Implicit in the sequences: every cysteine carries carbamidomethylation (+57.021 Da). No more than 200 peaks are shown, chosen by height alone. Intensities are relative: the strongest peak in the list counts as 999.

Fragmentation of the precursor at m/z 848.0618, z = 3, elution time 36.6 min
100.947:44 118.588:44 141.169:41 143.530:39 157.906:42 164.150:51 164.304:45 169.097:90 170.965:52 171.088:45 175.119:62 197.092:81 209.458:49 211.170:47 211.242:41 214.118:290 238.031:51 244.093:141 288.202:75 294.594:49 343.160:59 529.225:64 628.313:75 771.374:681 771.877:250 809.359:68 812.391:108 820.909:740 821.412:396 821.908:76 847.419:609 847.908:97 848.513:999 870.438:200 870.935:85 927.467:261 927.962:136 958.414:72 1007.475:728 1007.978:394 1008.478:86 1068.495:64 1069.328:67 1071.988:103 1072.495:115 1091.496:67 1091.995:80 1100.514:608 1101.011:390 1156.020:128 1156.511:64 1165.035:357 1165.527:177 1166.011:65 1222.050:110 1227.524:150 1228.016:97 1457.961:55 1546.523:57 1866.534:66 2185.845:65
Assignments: 175.119 = y1 +R | 288.202 = y2 +L | 628.313 = y10++ | 771.374 = y13++ +GQT | 820.909 = y14++ +V | 870.438 = y15++ +V | 927.467 = y16++ +N | 1007.475 = y17++ +C | 1071.988 = y18++ +E | 1100.514 = y19++ +G | 1165.035 = y20++ +E | 1222.050 = y21++ +N | 214.118 = b2 +VN | 343.160 = b3 +E | 529.225 = b5 +GE | 812.391 = y14-NH3++ | 1091.496 = y19-H2O++ | 1156.020 = y20-H2O++ | 197.092 = b2-NH3 | 244.093 = int NE | 771.877 = y13++ iso1 | 821.412 = y14++ iso1 | 821.908 = y14++ iso2 | 870.935 = y15++ iso1 | 927.962 = y16++ iso1 | 1007.978 = y17++ iso1 | 1008.478 = y17++ iso2 | 1072.495 = y18++ iso1 | 1091.995 = y19-H2O++ iso1 | 1101.011 = y19++ iso1 | 1156.511 = y20-H2O++ iso1 | 1165.527 = y20++ iso1
Ranked matches:
1. VNEGECNVVGQTNSTNRHEELR - confident, 99%
Modifications: only the fixed ones; Chemical formula: C100H164N36O40S; Error: +0.4 ppm; Share of listed intensity explained: 69%; Residues the ladder does not order: G10-T12, N13-E20

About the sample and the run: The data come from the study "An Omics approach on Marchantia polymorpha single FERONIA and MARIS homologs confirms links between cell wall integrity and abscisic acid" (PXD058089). Sampled organism(s): Marchantia polymorpha. Recorded for this sample: run type: fraction series; material: thallus with rhizoids; pooled conditions: Tak-1, Tak-2, Mpfer-1, Mpmri-1; extract: strong cation exchange fractionation; fraction: SCX fraction 8. Proteins were cut into peptides with trypsin. Measured on Q Exactive Plus (HCD).